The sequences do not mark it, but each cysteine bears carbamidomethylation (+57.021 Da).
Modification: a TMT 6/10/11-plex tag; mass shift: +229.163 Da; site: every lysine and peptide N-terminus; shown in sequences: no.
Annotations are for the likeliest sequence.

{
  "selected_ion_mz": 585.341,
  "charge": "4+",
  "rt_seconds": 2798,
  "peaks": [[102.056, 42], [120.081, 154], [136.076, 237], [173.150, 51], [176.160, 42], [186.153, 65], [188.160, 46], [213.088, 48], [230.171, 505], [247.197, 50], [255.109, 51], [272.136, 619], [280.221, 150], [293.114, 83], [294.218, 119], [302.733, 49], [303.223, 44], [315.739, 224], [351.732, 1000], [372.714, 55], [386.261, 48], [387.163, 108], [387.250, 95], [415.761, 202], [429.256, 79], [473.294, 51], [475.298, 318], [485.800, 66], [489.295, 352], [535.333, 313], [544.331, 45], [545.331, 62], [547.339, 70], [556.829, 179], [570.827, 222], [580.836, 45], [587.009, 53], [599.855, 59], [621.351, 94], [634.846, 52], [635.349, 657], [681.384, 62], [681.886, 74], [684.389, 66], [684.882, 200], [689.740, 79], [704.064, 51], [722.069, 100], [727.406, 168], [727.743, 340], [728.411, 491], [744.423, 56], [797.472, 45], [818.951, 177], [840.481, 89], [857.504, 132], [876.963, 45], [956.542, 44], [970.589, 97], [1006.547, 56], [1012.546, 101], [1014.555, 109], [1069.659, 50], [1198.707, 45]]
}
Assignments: b2²⁺ (351.732) | b7²⁺ (635.349) | y2 (272.136) | whole tag (230.171) | b5²⁺ (489.295) | y7²⁺ (535.333) | immonium Y (136.076) | b6²⁺ (570.827) | b4²⁺ (415.761) | b8²⁺ (684.882) | y12²⁺ (818.951) | immonium F (120.081) | y5 (857.504) | b1²⁺ (294.218) | y3 (387.163) | y6 (970.589) | b3²⁺ (387.250) | y5-NH3 (840.481) | YE internal (293.114) | b12³⁺ (689.740) | y5²⁺ (429.256) | y9²⁺+i (681.886) | y6²⁺ (485.800) | y9²⁺ (681.384) | y8²⁺ (599.855) | y4 (744.423) | y4²⁺ (372.714) | y2-NH3 (255.109) | KD internal (473.294) | y7 (1069.659) | y8 (1198.707) | prec-H2O⁴⁺ (580.836) | immonium E (102.056)
Top candidate: KDAGFYEVILKDD(-h2o)R (85%); alternatively something else (15%)
Modifications: dehydration on D13
Share of listed intensity explained: 65%
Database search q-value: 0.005
From protein: Myomesin-1 (Myom1, Q62234)
Location: 1403-1416
Observed mass: 2337.335 Da

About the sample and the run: Organism: Mus musculus. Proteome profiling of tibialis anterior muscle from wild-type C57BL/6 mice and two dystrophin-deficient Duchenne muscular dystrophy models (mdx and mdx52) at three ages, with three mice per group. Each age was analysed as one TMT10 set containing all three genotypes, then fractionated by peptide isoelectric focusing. Experimental condition: strain: C57BL/6 background; material: tibialis anterior muscle; health: mixed: healthy and Duchenne muscular dystrophy models; time: 16 weeks of age; multiplexed genotypes: wild type, mdx, mdx52 (3 mice each); fraction: IEF fraction 60. Digested with trypsin. Instrument used: Q Exactive. Fragmentation used: HCD.